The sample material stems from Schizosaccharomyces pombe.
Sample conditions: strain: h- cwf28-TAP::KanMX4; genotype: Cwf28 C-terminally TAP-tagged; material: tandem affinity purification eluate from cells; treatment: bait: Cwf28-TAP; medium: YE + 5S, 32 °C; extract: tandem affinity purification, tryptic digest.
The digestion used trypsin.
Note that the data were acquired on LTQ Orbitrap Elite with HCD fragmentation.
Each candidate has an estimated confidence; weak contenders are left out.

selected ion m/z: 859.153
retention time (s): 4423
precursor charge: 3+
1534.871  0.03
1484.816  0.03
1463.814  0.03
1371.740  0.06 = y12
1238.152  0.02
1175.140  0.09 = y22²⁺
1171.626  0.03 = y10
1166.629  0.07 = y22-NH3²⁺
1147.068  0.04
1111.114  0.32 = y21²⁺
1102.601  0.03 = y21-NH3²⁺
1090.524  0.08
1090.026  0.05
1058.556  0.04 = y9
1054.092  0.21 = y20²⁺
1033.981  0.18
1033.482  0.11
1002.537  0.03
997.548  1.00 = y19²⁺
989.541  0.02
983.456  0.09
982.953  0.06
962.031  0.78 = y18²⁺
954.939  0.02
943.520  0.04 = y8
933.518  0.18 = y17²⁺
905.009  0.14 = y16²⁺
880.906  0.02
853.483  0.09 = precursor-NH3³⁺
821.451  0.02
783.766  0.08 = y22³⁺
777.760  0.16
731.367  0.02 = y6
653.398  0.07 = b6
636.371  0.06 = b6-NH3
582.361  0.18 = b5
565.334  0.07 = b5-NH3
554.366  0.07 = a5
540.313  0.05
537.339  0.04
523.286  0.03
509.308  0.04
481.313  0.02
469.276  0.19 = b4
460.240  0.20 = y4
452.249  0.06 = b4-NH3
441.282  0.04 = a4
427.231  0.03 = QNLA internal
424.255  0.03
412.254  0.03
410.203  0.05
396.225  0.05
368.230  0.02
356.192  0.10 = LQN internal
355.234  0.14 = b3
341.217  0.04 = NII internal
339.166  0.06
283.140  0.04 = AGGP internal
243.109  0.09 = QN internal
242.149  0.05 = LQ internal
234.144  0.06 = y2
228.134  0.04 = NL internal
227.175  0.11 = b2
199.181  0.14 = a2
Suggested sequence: ILQNLAGGPNIISLLDIVRDPESK (secure, 99%)
Matched intensity: 78%; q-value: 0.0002; Source protein: Casein kinase II subunit alpha (cka1, P40231); Position in protein: 88-111; Organism: Schizosaccharomyces pombe; Precursor neutral mass: 2574.437 Da; Stretches of unproven order: P9-I12, S13-L14, I17-V18, R19-D20, P21-E22, S23-K24